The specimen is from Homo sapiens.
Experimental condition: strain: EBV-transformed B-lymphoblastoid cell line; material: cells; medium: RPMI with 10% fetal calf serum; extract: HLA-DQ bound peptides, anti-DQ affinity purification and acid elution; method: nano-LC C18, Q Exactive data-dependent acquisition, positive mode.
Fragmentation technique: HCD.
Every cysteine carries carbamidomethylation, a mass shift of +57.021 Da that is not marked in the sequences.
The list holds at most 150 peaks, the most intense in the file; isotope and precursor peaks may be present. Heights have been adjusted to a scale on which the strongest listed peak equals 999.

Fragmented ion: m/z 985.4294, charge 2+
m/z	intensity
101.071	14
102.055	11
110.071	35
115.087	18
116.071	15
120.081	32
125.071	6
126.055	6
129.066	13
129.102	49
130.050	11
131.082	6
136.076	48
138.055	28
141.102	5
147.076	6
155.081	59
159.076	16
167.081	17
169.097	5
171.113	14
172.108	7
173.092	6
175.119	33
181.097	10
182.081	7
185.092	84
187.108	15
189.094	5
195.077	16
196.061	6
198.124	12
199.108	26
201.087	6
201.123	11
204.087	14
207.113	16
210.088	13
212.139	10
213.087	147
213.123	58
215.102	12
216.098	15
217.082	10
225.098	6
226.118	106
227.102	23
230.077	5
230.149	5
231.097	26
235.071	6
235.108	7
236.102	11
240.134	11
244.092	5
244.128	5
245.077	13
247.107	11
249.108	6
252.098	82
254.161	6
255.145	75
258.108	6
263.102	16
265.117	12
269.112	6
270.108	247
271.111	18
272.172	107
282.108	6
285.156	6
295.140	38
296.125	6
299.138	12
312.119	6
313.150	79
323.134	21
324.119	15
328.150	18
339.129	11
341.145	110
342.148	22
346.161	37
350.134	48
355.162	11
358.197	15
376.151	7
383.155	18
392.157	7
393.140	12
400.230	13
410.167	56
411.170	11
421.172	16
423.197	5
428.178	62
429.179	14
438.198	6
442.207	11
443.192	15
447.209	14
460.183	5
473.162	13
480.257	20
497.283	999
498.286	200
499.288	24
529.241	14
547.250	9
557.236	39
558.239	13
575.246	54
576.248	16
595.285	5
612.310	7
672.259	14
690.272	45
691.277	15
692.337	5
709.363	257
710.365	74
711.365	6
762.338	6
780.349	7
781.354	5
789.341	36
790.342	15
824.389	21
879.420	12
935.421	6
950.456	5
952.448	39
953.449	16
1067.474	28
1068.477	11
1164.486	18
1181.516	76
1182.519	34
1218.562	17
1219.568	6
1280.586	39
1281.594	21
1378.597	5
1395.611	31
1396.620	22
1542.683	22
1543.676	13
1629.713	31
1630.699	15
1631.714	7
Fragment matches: 497.283 y4; 709.363 y6; 270.108 b3; 498.286 y4 isotope; 213.087 b2; 341.145 b4; 272.172 y2; 226.118 internal PQ; 185.092 a2; 252.098 b3-H2O; 313.150 a4; 1181.516 y10; 255.145 y2-NH3; 710.365 y6 isotope; 428.178 b5; 155.081 internal PG; 410.167 b5-H2O; 575.246 b6; 350.134 internal SFD; 690.272 b7; 952.448 y8; 557.236 b6-H2O; 1280.586 y11; 789.341 b8; 1182.519 y10 isotope; 175.119 y1; 120.081 immonium F; 1629.713 y14; 1395.611 y12; 1067.474 y9; 499.288 y4 2nd isotope; 1396.620 y12 isotope; 342.148 b4 isotope; 1542.683 y13; 1281.594 y11 isotope; 824.389 y7; 323.134 b4-H2O; 480.257 y4-NH3; 1164.486 y10-NH3; 271.111 b3 isotope; 421.172 internal ASFD; 195.077 b2-H2O; 953.449 y8 isotope; 207.113 internal SF-CO; 576.248 b6 isotope; 263.102 internal FD; 159.076 internal AS; 187.108 internal DV-CO; 691.277 b7 isotope; 790.342 b8 isotope; 216.098 internal GAS; 101.071 immonium Q; 429.179 b5 isotope; 672.259 b7-H2O; 473.162 internal NDQD; 400.230 y3; 1543.676 y13 isotope; 558.239 b6-H2O isotope; 129.066 internal GA; 215.102 internal DV; 198.124 internal PQ-CO; 411.170 b5-H2O isotope; 1068.477 y9 isotope; 547.250 a6; 612.310 y5; 235.108 internal SF; 438.198 internal PDPQ; 131.082 internal AS-CO; 254.161 y2-H2O; 935.421 y8-NH3; 711.365 y6 2nd isotope; 244.092 internal DQ; 692.337 y6-NH3; 1378.597 y12-NH3; 595.285 y5-NH3; 230.077 internal ND
Likeliest peptide: DPGASFDVNDQDPDPQPR
Match confidence: 0.99
Also possible: nothing close
Theoretical neutral mass: 1968.8450 Da
Mass error: -0.4 ppm
Share of listed intensity explained: 80%
Cleavages seen: 16 of 17
Protein match: Furin (FURIN, P09958)
Location: 168-185
Organism: Homo sapiens
Measured neutral mass: 1968.844 Da